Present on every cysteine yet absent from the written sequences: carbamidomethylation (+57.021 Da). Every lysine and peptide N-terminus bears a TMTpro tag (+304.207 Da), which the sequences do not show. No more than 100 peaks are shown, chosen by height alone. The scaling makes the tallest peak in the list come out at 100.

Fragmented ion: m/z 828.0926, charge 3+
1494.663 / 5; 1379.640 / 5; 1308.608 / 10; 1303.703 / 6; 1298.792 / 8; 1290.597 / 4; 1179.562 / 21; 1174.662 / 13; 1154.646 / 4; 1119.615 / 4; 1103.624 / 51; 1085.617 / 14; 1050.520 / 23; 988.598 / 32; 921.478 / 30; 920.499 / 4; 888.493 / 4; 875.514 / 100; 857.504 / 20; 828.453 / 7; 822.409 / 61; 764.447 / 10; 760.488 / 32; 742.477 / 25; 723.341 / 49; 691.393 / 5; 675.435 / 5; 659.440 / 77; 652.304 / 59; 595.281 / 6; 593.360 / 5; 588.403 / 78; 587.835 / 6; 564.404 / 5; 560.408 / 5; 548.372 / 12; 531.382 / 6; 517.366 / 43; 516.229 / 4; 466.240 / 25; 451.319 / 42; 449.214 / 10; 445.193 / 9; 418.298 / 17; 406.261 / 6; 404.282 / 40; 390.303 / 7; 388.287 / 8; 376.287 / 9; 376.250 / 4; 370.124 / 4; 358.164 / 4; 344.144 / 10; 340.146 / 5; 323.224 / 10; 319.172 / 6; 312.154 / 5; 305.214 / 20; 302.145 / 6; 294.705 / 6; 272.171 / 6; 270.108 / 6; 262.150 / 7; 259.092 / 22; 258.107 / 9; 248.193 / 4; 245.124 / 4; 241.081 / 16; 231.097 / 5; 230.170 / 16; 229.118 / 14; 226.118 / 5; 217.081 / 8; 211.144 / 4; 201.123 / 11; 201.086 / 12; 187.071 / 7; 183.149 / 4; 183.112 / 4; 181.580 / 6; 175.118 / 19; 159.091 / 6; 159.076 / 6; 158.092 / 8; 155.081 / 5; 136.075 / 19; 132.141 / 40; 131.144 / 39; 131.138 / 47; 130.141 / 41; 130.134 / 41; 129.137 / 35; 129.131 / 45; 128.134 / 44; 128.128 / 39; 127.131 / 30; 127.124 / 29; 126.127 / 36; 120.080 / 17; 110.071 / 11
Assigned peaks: y1 +R (175.12), y2 +S (262.15), y3 +G (319.17), y4 +F (466.24), y5 +E (595.28), y6 +G (652.30), y7 +A (723.34), y8 +V (822.41), y9 +V (921.48), y10 +E (1050.52), y11 +E (1179.56), y12 +E (1308.61), y13 +A (1379.64), y14 +D (1494.66), b1 +V (404.28), b2 +L (517.37), b3 +A (588.40), b4 +A (659.44), b5 +T (760.49), b6 +D (875.51), b7 +L (988.60), b8 +D (1103.62), b9 +A (1174.66), b10 +E (1303.70), y1-NH3 (158.09), y2-NH3 (245.12), y3-NH3 (302.15), y4-NH3 (449.21), y12-H2O (1290.60), b5-H2O (742.48), b6-H2O (857.50), b8-H2O (1085.62), a1 (376.29), a3 (560.41), internal DA-CO (159.08), internal DA (187.07), internal AE (201.09), internal DL-CO (201.12), internal TD (217.08), internal DL (229.12), internal EE-CO (231.10), internal EE-H2O (241.08), internal AGE (258.11), internal EE (259.09), internal DLD (344.14), internal TDLD (445.19), immonium F (120.08), cleaved tag (305.21), reporter ion (126.13), reporter ion (127.12), reporter ion (127.13), reporter ion (128.13), reporter ion (128.13), reporter ion (129.13), reporter ion (129.14), reporter ion (130.13), reporter ion (130.14), reporter ion (131.14), reporter ion (131.14), reporter ion (132.14)
Proposed peptide: VLAATDLDAEEEVVAGEFGSR (very strong)
PTMs: only the fixed ones
Elemental formula: C101[13C]7H173N25[15N]2O39
Error: +0.0 ppm
Bonds covered: 20 of 20

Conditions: This sample is of Mus musculus origin. Sample details: material: chondrocytes; extract: total protein (unenriched); fraction: 03. Digestion enzyme: trypsin. Tandem mass spectra were obtained on Orbitrap Fusion Lumos.